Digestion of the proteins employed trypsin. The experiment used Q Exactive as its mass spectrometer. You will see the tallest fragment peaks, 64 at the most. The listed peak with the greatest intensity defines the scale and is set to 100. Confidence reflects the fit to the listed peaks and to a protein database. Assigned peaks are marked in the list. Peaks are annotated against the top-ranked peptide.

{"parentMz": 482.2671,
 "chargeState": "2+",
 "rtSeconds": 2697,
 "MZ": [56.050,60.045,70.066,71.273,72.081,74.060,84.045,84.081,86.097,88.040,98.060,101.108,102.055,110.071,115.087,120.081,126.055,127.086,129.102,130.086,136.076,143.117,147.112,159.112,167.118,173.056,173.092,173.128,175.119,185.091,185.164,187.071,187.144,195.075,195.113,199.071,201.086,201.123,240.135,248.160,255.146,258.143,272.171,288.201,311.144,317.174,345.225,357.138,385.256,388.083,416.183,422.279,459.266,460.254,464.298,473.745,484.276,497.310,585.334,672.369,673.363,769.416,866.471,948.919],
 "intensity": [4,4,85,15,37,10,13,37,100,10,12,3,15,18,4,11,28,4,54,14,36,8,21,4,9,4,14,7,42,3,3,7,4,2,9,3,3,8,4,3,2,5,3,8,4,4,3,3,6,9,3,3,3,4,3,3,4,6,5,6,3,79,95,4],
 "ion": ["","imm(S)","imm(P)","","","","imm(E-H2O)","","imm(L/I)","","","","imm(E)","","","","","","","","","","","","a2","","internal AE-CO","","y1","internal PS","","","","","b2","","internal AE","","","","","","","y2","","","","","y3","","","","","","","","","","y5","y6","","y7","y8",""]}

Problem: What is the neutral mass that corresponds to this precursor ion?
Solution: Applying (m/z − 1.00728) × 2 yields 962.520 Da.

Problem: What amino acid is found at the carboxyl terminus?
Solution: R, arginine.

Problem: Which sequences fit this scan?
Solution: {"PPPSAEPLR": 0.99}

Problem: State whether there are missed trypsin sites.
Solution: No missed sites.

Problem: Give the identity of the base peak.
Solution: What appears at m/z 86.097 is imm(L/I), namely the immonium ion of leucine or isoleucine.